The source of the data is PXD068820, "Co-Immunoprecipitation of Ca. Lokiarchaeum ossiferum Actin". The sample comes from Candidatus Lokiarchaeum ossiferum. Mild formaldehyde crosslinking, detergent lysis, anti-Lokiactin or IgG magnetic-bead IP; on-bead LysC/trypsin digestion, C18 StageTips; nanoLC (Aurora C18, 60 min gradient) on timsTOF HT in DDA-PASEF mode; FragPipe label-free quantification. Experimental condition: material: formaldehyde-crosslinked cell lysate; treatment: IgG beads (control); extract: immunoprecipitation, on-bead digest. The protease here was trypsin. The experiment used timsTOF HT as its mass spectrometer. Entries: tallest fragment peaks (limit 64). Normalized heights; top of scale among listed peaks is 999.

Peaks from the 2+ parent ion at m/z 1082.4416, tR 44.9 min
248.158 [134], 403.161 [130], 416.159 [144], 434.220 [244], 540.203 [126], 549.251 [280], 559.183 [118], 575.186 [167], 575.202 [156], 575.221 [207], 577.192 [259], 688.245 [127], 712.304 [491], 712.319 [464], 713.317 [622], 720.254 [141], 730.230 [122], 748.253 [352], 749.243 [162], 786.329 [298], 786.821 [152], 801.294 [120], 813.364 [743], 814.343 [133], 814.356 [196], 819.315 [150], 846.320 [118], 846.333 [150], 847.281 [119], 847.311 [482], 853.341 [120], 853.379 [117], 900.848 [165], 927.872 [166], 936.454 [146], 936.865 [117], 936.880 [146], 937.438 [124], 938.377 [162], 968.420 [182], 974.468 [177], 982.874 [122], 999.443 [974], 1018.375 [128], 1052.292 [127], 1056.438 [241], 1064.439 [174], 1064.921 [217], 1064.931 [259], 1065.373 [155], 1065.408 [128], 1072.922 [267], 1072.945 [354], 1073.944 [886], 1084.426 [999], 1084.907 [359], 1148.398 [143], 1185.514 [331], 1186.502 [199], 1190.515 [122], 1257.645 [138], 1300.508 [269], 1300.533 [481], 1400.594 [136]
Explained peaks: 248.158 is y_2; 434.220 is y_4; 549.251 is y_5; 712.319 is y_6; 813.364 is y_7; 999.443 is y_8; 1185.514 is y_10; 1300.533 is y_11; 786.329 is y_14 2+; 936.880 is y_17 2+; 927.872 is y_17-H2O 2+; 575.202 is b_5-H2O; 748.253 is b_7-NH3; 846.320 is b_8-H2O; 847.311 is b_8-NH3; 1018.375 is b_10-H2O; 1148.398 is b_11-NH3
Sequence: QYAN[Deamidated]DN[Deamidated]GVDGEWTYDDATK
Confidence: favoured, 75%
Other candidates: QYANDN[Deamidated]GVDGEWTYDDATK as its M+1 isotope [outside chance, 10%]; Q[Deamidated]YANDN[Deamidated]GVDGEWTYDDATK [outside chance, 10%]
Protein: Immunoglobulin G-binding protein G (spg, P06654); Protein positions: 258-276; Precursor neutral mass: 2162.869 Da